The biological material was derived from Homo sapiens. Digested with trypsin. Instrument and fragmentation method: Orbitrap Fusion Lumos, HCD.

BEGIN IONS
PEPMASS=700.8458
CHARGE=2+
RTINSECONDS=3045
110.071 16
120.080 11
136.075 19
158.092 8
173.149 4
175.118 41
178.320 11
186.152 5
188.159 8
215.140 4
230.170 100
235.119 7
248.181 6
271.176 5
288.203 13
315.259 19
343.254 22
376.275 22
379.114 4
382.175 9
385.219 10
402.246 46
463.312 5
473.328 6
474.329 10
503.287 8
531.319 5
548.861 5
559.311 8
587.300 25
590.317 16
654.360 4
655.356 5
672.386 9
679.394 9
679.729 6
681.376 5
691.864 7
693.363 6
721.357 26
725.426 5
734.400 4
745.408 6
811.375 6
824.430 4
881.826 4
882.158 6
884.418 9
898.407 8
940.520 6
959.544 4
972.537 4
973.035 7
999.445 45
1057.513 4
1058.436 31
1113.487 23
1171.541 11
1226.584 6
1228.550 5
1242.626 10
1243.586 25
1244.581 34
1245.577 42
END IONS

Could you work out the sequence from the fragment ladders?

Given a precursor m/z of 700.8458 and a charge of 2+, the neutral mass equals 1399.677 Da.

The y series goes from the C-terminus, and its starting value is water plus a proton (19.018):
y1 175.118: +156.100 = R
y2 288.203: +113.085 = L/I
y3 402.246: +114.043 = N
y 811.375: +409.129 = a gap (residues unknown)
y 898.407: +87.032 = S
y 1058.436: +160.029 = C(+57.02)
From the final y ion to the whole peptide (MH+): 342.25 = L/I with the terminal +229.16

From the N-terminus, the b series, with one proton (1.007) as its origin:
b1 343.254: +342.247 = L/I with the terminal +229.16
b2 503.287: +160.033 = C(+57.02)
b3 590.317: +87.030 = S
b4 721.357: +131.040 = M
b5 884.418: +163.061 = Y
b6 999.445: +115.027 = D
b7 1113.487: +114.042 = N
b8 1226.584: +113.097 = L/I
Mass difference, last b ion to MH+ minus H2O: 156.09 = R

[+229.1629]-IC[+57.0215]SMYDNLR matches; calculated mass 1399.679 Da. The ladders do not distinguish L from I.

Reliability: 0.99
Assigned peaks: imm(Y) 136.075; y1-NH3 158.092; y1 175.118; cleaved tag 230.170; y2-NH3 271.176; y2 288.203; a1 315.259; b1 343.254; y3-NH3 385.219; y3 402.246; b2 503.287; b3 590.317; a4 693.363; b4 721.357; y6 811.375; b5 884.418; y7 898.407; b6 999.445; y8 1058.436; b7 1113.487; b8 1226.584